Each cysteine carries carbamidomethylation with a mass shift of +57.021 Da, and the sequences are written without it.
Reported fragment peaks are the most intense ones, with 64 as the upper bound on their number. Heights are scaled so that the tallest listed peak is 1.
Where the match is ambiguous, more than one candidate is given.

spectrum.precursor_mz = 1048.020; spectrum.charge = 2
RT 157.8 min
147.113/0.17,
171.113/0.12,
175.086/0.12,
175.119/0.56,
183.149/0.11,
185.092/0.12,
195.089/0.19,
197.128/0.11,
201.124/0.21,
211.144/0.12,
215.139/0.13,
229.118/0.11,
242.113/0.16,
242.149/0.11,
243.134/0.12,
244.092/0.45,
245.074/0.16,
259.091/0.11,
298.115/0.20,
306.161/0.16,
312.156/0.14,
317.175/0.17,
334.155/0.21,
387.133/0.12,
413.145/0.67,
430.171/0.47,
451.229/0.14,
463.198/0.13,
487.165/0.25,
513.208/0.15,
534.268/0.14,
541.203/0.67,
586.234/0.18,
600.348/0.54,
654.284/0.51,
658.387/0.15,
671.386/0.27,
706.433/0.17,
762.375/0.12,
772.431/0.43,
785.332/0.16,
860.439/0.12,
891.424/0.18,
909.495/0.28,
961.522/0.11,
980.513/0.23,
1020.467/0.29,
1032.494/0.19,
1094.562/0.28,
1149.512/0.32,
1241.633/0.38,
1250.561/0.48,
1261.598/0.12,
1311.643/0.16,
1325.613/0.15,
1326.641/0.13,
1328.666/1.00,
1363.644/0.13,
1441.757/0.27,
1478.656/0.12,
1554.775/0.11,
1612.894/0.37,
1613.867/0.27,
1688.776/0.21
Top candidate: (pyro)-QWDQLISFNAHTAPATGVR
Match probability: 99%
PTMs: cyclisation to pyroglutamate on the N-terminus; Chemical formula: C94H139N27O28; Monoisotopic mass: 2094.0283 Da; Bond coverage: 13 of 18; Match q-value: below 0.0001; From protein: Pre-mRNA-processing factor 19 (A0A5K4F9L9); Precursor neutral mass: 2094.025 Da; Residues whose order the peaks leave open: Q1-W2, P14-V18
What each peak is: 175.12: y1, 201.12: IS internal, 242.15: QL internal, 244.09: DQ internal, 298.12: b2, 413.15: b3, 430.17: WDQ internal, 513.21: a4, 541.20: b4, 600.35: y6, 654.28: b5, 671.39: y7, 772.43: y8, 909.50: y9, 980.51: y10, 1094.56: y11, 1241.63: y12, 1311.64: y13-NH3, 1328.67: y13, 1441.76: y14, 1478.66: b13-NH3

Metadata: In terms of species, the sample is from Schistosoma mansoni. Sample details: material: male posterior third (back end); time: adult, 45 days after mouse infection; sex: male. The peptides result from digestion with trypsin.